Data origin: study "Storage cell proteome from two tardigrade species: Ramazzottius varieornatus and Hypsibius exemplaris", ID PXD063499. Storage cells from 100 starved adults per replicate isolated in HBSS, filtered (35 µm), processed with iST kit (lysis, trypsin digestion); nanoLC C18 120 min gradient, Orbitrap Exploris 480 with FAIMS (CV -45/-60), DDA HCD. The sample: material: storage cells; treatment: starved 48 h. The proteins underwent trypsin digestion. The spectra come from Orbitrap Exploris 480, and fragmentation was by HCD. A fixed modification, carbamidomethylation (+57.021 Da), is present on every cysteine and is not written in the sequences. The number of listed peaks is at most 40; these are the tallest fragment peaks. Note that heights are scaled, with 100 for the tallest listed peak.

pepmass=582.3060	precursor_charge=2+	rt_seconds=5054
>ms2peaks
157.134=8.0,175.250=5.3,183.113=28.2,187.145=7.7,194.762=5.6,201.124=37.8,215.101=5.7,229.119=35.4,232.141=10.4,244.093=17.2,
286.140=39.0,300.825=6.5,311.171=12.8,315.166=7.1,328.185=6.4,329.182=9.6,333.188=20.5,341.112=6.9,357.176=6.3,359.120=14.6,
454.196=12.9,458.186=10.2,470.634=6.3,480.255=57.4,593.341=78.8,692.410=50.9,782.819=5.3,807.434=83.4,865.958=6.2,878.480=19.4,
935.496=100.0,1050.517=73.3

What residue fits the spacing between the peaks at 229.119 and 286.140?
It works out to 57.021, which fits glycine (G) (residue mass 57.021).

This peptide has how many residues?
Residue count: 11.

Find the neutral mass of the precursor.
The neutral mass is 1162.597 Da, from (m/z − 1.00728) × 2.

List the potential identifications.
* LDGADVLFTGR	very strong, 99%

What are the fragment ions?
a2	201.12
int DV	215.10
b2	229.12
y2	232.14
int DGA	244.09
b3	286.14
int DVL	328.19
a4	329.18
y3	333.19
b4	357.18
int DGAD	359.12
b5-H2O	454.20
y4	480.26
y5	593.34
y6	692.41
y7	807.43
y8	878.48
y9	935.50
y10	1050.52

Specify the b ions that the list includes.
b2, b3 and b4.

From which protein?
Uncharacterized protein (RvY_13014-1, A0A1D1VV25, Ramazzottius varieornatus), residues 113 to 123.

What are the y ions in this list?
y2, y3, y4, y5, y6, y7, y8, y9 and y10.